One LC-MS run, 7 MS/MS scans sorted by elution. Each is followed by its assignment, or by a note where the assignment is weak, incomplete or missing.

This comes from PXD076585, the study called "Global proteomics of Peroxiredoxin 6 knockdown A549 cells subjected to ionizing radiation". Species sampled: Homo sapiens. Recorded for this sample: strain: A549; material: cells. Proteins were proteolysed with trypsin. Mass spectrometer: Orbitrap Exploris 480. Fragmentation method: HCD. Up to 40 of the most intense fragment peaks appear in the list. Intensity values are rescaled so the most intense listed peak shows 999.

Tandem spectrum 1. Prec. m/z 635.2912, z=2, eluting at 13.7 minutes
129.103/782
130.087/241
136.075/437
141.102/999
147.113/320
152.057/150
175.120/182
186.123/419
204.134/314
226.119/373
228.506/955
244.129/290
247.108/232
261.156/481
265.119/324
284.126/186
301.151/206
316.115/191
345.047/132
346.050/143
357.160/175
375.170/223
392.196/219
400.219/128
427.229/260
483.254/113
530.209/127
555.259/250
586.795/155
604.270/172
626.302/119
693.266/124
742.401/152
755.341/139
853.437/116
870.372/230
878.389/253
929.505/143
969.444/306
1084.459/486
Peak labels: 147.113 is y1 +K, 261.156 is y2 +N, 392.196 is y3 +M, 555.259 is y4 +Y, 626.302 is y5 +A, 755.341 is y6 +E, 870.372 is y7 +D, 969.444 is y8 +V, 1084.459 is y9 +D, 186.123 is b1 +(+57.02)-K, 301.151 is b2 +D, 400.219 is b3 +V, 878.389 is b7, 129.103 is y1-H2O, 130.087 is y1-NH3, 244.129 is y2-NH3, 375.170 is y3-NH3, 284.126 is b2-NH3, 316.115 is int. DEA, 136.075 is Y immonium
Candidate peptides: {"(+57.02)-KDVDEAYMNK": "65%", "K(+57.02)DVDEAYMNK": "25%"}

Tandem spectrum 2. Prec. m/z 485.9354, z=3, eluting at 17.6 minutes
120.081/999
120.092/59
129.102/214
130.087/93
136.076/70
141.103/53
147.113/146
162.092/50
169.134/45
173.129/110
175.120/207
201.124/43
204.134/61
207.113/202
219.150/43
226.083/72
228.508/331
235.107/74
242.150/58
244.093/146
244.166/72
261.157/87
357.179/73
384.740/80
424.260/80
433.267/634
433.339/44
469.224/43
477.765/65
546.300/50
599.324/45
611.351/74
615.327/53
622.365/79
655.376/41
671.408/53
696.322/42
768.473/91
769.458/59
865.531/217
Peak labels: 147.113 is y1 +K, 244.166 is y2 +P, 768.473 is y6, 384.740 is y6 2+, 865.531 is y7 +P, 433.267 is y7 2+, 611.351 is y10 2+ +LQD, 235.107 is b2 +FS, 129.102 is y1-H2O, 130.087 is y1-NH3, 546.300 is y9-NH3 2+, 207.113 is a2, 173.129 is int. SL-CO, 201.124 is int. SL, 242.150 is int. LQ, 244.093 is int. QD, 357.179 is int. LQD, 622.365 is int. PPNKK(+57.02), 120.081 is F immonium
Candidate peptides: {"FSLQDPPNKK(+57.02)PK": "35%", "FSLQDPPNK(+57.02)KPK": "35%"}

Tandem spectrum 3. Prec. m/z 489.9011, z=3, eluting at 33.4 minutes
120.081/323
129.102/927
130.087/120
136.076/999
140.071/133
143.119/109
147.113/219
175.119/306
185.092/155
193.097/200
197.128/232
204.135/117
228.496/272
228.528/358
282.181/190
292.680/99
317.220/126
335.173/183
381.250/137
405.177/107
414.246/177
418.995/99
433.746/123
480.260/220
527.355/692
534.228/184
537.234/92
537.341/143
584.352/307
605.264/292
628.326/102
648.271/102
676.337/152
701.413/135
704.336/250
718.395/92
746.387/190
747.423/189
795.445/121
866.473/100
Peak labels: 147.113 is y1 +K, 335.173 is y2 +M(+57.02), 537.234 is y4 +SD, 534.228 is b4, 605.264 is b5 +A, 704.336 is b6 +V, 129.102 is y1-H2O, 130.087 is y1-NH3, 648.271 is y5-NH3, 676.337 is a6, 120.081 is F immonium
Candidate peptides: {"RFDDAVVQSDM(+57.02)K": "75%"}

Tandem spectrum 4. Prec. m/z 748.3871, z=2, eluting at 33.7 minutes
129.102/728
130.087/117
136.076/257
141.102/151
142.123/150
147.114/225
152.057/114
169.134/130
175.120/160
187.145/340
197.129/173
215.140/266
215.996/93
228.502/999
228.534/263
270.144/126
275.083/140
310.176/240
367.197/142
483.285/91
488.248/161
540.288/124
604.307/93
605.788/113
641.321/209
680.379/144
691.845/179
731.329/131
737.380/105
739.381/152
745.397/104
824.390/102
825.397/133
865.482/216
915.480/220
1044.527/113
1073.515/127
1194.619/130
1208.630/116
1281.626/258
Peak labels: 147.114 is y1 +K, 310.176 is y2 +Y, 737.380 is y5 +E(+57.02)QI, 865.482 is y6 +K, 540.288 is y8 2+ +DV, 1194.619 is y9 +D, 1281.626 is y10 +S, 641.321 is y10 2+, 691.845 is y11 2+ +T, 215.140 is b2 +LT, 1073.515 is b9, 129.102 is y1-H2O, 130.087 is y1-NH3, 197.129 is b2-H2O, 187.145 is a2, 739.381 is precursor-H2O 2+, 136.076 is Y immonium
Candidate peptides: {"LTSDDVKE(+57.02)QIYK": "65%", "LTSDDVK(+57.02)EQIYK": "10%"}

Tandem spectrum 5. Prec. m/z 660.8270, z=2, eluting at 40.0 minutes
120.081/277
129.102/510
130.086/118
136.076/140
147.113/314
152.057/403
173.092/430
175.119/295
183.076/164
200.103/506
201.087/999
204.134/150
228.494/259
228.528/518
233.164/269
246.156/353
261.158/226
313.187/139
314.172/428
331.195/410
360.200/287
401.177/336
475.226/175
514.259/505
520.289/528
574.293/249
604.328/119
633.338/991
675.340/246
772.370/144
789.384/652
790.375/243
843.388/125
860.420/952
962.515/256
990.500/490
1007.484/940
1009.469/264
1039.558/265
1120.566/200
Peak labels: 175.119 is y1 +R, 246.156 is y2 +A, 360.200 is y3 +N, 475.226 is y4 +D, 574.293 is y5 +V, 675.340 is y6 +T, 789.384 is y7 +N, 860.420 is y8 +A, 1007.484 is y9 +F, 1120.566 is y10 +I, 201.087 is b2 +AQ(+0.98), 314.172 is b3 +I, 843.388 is y8-NH3, 183.076 is b2-H2O, 173.092 is a2, 233.164 is int. IF-CO, 261.158 is int. IF, 120.081 is F immonium
Candidate peptides: {"AQ(+0.98)IFANTVDNAR": "65%", "AQIFANTVDNAR selected as M+1": "30%"}

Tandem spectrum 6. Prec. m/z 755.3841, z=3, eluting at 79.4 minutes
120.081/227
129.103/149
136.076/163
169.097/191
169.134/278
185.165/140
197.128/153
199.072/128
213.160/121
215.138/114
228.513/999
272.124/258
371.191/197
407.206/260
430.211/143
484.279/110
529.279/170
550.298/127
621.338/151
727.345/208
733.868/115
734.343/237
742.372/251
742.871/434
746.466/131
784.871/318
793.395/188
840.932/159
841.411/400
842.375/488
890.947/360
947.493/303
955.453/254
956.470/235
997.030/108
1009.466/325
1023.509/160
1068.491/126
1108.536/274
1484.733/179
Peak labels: 407.206 is y3 +TMR, 1068.491 is y10, 734.343 is y13 2+ +GWR, 784.871 is y14 2+ +T, 841.411 is y15 2+ +L, 890.947 is y16 2+ +V, 947.493 is y17 2+ +I, 997.030 is y18 2+ +V, 272.124 is b3 +GDV, 371.191 is b4 +V, 484.279 is b5 +I, 120.081 is F immonium
Candidate peptides: {"GDVVIVLTGWRPGSGFTN(+0.98)TMR": "85%"}
Elemental formula: C100H158N28O30S
Mass error: -5.1 ppm

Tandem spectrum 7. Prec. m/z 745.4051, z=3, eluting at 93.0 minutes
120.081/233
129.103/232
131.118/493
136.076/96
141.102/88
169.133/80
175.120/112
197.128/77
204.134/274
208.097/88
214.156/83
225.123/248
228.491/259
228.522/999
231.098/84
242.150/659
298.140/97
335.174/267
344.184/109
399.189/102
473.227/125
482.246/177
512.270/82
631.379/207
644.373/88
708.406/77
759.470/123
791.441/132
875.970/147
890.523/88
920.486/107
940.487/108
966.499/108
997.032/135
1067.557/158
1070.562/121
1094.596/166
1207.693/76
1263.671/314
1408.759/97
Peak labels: 335.174 is y2 +M(+57.02)K, 482.246 is y3 +F, 708.406 is y5 +LL, 966.499 is y7 +EE, 1094.596 is y8 +K, 1207.693 is y9 +L, 875.970 is y14 2+, 940.487 is y15 2+ +E, 997.032 is y16 2+ +L, 242.150 is b2 +LQ, 129.103 is y1-H2O, 225.123 is b2-NH3, 214.156 is a2, 344.184 is int. LET, 473.227 is int. LETE, 120.081 is F immonium
Candidate peptides: {"LQLETEIEALKEELLFM(+57.02)K": "45%", "LQLETEIEALKEELLFMK(+57.02)": "30%"}